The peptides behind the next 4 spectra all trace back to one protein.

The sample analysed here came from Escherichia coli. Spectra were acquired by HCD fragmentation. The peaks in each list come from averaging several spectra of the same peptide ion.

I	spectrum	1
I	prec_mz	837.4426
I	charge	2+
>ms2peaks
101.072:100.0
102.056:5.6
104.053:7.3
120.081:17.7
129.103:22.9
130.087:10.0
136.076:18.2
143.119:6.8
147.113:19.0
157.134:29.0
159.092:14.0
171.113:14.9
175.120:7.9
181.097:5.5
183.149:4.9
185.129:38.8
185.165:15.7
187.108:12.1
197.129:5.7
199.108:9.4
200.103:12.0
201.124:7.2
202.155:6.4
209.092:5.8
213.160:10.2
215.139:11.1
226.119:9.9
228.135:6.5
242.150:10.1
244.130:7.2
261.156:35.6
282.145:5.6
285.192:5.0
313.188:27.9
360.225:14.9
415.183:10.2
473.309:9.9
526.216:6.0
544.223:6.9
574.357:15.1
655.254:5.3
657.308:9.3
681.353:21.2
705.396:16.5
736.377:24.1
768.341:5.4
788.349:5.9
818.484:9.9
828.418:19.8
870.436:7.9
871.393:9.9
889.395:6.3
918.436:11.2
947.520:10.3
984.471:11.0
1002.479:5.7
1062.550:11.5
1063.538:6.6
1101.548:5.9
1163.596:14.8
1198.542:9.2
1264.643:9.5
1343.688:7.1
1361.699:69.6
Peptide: LAQPTTDELMTLVNK
Probability correct: 0.99
Ions assigned: 147.113 y1 +K, 261.156 y2 +N, 360.225 y3 +V, 473.309 y4 +L, 574.357 y5 +T, 705.396 y6 +M, 818.484 y7 +L, 947.520 y8 +E, 1062.550 y9 +D, 1163.596 y10 +T, 1264.643 y11 +T, 1361.699 y12 +P, 681.353 y12++, 185.129 b2 +LA, 313.188 b3 +Q, 129.103 y1-H2O, 130.087 y1-NH3, 244.130 y2-NH3, 1343.688 y12-H2O, 736.377 y13-H2O++, 157.134 a2, 285.192 a3, 171.113 internal-PT-CO, 181.097 internal-PT-H2O, 185.165 internal-LV-CO, 197.129 internal-TL-H2O, 199.108 internal-PT, 200.103 internal-AQ, 213.160 internal-LV, 215.139 internal-TL, 226.119 internal-QP, 415.183 internal-PTTD, 544.223 internal-PTTDE, 657.308 internal-PTTDEL, 101.072 immonium Q, 102.056 immonium E, 104.053 immonium M, 1063.538 y9 isotope

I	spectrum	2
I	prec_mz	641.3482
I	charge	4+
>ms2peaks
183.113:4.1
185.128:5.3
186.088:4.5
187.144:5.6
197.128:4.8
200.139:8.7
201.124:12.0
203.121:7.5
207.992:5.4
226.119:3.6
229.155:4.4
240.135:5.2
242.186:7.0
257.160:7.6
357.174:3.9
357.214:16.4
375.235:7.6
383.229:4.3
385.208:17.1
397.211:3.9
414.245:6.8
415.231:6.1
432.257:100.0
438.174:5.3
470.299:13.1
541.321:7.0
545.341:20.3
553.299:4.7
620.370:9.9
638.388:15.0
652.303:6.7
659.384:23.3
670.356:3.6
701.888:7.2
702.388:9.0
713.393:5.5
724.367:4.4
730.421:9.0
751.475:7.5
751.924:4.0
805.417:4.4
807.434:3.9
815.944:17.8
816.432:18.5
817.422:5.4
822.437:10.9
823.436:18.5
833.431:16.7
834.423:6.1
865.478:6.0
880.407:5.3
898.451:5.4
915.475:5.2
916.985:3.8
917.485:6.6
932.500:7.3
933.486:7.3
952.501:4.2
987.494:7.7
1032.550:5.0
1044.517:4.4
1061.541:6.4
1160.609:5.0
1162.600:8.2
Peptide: LKDLPAITLDGHQVEVCANIGTVR
Probability correct: 0.99
Ions assigned: 375.235 y3 +TVR, 432.257 y4 +G, 545.341 y5 +I, 659.384 y6 +N, 730.421 y7 +A, 833.431 y8 +C, 932.500 y9 +V, 1061.541 y10 +E, 1160.609 y11 +V, 242.186 b2 +LK, 357.214 b3 +D, 470.299 b4 +L, 638.388 b6 +PA, 751.475 b7 +I, 701.888 b13++, 815.944 b15++ +VE, 865.478 b16++ +V, 916.985 b17++ +C, 952.501 b18++ +A, 257.160 y2-NH3, 414.245 y4-H2O, 415.231 y4-NH3, 915.475 y9-NH3, 1044.517 y10-NH3, 807.434 b15-NH3++, 183.113 internal-TV-H2O, 185.128 internal-AI, 186.088 internal-AN, 201.124 internal-TV, 357.174 internal-QVE, 383.229 internal-PAIT, 397.211 internal-DLPA, 438.174 internal-DGHQ, 702.388 b13++ isotope, 816.432 b15++ isotope, 834.423 y8 isotope, 917.485 b17++ isotope

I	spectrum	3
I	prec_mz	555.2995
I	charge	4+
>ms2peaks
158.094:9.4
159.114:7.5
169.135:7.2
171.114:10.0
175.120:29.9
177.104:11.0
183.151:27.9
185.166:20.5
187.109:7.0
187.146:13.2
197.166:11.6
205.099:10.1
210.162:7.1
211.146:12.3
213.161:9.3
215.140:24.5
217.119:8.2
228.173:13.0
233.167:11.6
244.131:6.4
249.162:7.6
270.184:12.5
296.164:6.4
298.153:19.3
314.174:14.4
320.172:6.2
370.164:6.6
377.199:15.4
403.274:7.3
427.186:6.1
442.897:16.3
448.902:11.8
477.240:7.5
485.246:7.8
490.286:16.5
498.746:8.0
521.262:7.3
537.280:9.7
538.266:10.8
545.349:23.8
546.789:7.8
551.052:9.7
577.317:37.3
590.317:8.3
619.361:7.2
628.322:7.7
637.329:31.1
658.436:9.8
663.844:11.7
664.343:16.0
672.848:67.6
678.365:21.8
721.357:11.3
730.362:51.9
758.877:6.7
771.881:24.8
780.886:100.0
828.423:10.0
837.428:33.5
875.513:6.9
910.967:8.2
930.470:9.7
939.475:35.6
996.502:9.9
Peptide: KVLGFITDAGGRTSHTSIMAR
Probability correct: 0.99
Ions assigned: 175.120 y1 +R, 377.199 y3 +MA, 490.286 y4 +I, 577.317 y5 +S, 678.365 y6 +T, 637.329 y12++, 672.848 y13++ +A, 448.902 y13+++, 730.362 y14++ +D, 780.886 y15++ +T, 837.428 y16++ +I, 910.967 y17++ +F, 939.475 y18++ +G, 664.343 y19+++ +L, 228.173 b2 +KV, 545.349 b5 +LGF, 658.436 b6 +I, 158.094 y1-NH3, 628.322 y12-H2O++, 663.844 y13-H2O++, 721.357 y14-H2O++, 771.881 y15-H2O++, 828.423 y16-H2O++, 930.470 y18-H2O++, 210.162 b2-H2O, 211.146 b2-NH3, 551.052 p-NH3++++, 171.114 internal-LG, 177.104 internal-GF-CO, 185.166 internal-VL-CO, 187.146 internal-IT-CO, 205.099 internal-GF, 213.161 internal-VL, 215.140 internal-IT, 270.184 internal-VLG, 477.240 internal-FITD

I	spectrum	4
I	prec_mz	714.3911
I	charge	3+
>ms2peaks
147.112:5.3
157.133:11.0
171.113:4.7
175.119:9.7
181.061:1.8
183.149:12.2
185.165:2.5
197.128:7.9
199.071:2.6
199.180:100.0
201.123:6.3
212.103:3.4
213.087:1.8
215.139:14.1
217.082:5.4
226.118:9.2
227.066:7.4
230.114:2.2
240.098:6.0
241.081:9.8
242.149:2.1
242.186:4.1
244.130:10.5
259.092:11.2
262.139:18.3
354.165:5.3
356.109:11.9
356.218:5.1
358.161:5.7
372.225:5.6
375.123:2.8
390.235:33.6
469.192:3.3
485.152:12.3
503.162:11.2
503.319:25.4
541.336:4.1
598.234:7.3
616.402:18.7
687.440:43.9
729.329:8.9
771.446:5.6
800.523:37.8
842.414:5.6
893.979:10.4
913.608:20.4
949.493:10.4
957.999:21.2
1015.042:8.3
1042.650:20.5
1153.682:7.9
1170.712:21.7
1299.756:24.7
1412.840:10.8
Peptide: LLEDEELEQEIIALIKDK
Probability correct: 0.99
Ions assigned: 147.112 y1 +K, 262.139 y2 +D, 390.235 y3 +K, 503.319 y4 +I, 616.402 y5 +L, 687.440 y6 +A, 800.523 y7 +I, 913.608 y8 +I, 1042.650 y9 +E, 1170.712 y10 +Q, 1299.756 y11 +E, 1412.840 y12 +L, 771.446 y13++ +E, 957.999 y16++ +EDE, 356.218 b3 +LLE, 729.329 b6 +DEE, 842.414 b7 +L, 244.130 y2-H2O, 372.225 y3-H2O, 1153.682 y10-NH3, 949.493 y16-NH3++, 199.180 a2, 241.081 internal-EE-H2O, 242.186 internal-IK, 259.092 internal-EE, 358.161 internal-LED, 503.162 internal-EDEE

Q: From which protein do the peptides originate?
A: Phosphoenolpyruvate-protein phosphotransferase (ptsI, P08839).

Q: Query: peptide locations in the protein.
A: LLEDEELEQEIIALIKDK (79-96), KVLGFITDAGGRTSHTSIMAR (175-195), LKDLPAITLDGHQVEVCANIGTVR (256-279), LAQPTTDELMTLVNK (553-567).

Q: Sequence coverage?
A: 78 of 575 residues (14%).